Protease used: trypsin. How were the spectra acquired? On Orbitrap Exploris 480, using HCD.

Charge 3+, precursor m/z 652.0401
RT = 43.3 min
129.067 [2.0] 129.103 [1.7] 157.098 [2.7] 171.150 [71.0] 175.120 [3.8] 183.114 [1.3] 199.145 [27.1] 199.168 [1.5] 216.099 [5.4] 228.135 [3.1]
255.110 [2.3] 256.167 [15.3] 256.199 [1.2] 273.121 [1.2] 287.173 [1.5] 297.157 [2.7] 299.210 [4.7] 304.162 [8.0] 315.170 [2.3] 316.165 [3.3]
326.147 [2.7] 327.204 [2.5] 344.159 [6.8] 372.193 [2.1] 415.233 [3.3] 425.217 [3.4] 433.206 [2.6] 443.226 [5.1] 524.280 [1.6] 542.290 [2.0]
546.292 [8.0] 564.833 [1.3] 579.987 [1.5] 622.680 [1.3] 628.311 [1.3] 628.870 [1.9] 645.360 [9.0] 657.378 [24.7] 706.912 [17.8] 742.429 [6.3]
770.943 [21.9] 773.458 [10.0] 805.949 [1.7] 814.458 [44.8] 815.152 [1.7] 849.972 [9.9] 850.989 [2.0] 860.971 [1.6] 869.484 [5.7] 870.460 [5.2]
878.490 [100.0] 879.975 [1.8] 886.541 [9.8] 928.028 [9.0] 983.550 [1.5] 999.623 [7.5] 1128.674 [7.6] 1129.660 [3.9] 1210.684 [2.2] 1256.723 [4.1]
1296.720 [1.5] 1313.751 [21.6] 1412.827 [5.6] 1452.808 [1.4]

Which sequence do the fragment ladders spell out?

The 3+ precursor ion, m/z 652.0401, has neutral mass 1953.098 Da.

The y ions, taken from the C-terminus, build up from water plus a proton (19.018):
y1 175.120: +156.102 = R
y2 304.162: +129.042 = E
y3 433.206: +129.044 = E
y4 546.292: +113.086 = L/I
y5 645.360: +99.068 = V
y6 773.458: +128.098 = K
y7 886.541: +113.083 = L/I
y8 999.623: +113.082 = L/I
y9 1128.674: +129.051 = E
y10 1256.723: +128.049 = Q
y11 1313.751: +57.028 = G
y12 1412.827: +99.076 = V
End of the y ladder to MH+: 541.28 = a stretch that the mass alone does not identify

b series, N-terminal end first, starting from the mass of a proton (1.007):
b2 199.145: +198.138 = maybe V + V
b3 256.167: +57.022 = G
b4 327.204: +71.037 = A
b? 542.290: +215.086 = a gap consistent with N + T, or Q + S

What the steps support is (198.138 Da)GA(215.086 Da)VGQELLKVLEER; they leave the rest open. Mass does not tell L from I, so L stands for either.

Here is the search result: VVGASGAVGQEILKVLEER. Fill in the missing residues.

VV accounts for the 198.138 gap (calc. 198.137).
SGA accounts for the 215.086 gap (calc. 215.091).
Calculated mass 1953.089 Da; observed 1953.098 Da.

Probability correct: 99%
Annotation:
| m/z | ion |
|---|---|
| 129.067 | internal GA |
| 129.103 | internal VG-CO |
| 157.098 | internal VG |
| 171.150 | a2 |
| 175.120 | y1 |
| 199.145 | b2 |
| 216.099 | internal GAS |
| 228.135 | internal VGA |
| 256.167 | b3 |
| 273.121 | internal GASG |
| 299.210 | a4 |
| 304.162 | y2 |
| 315.170 | internal VGAS |
| 327.204 | b4 |
| 433.206 | y3 |
| 524.280 | b7-H2O |
| 542.290 | b7 |
| 546.292 | y4 |
| 564.833 | y9²⁺ |
| 628.870 | y10²⁺ |
| 645.360 | y5 |
| 657.378 | y11²⁺ |
| 706.912 | y12²⁺ |
| 742.429 | y13²⁺ |
| 770.943 | y14²⁺ |
| 773.458 | y6 |
| 805.949 | y15-NH3²⁺ |
| 814.458 | y15²⁺ |
| 849.972 | y16²⁺ |
| 869.484 | y17-H2O²⁺ |
| 878.490 | y17²⁺ |
| 886.541 | y7 |
| 928.028 | y18²⁺ |
| 999.623 | y8 |
| 1128.674 | y9 |
| 1256.723 | y10 |
| 1296.720 | y11-NH3 |
| 1313.751 | y11 |
| 1412.827 | y12 |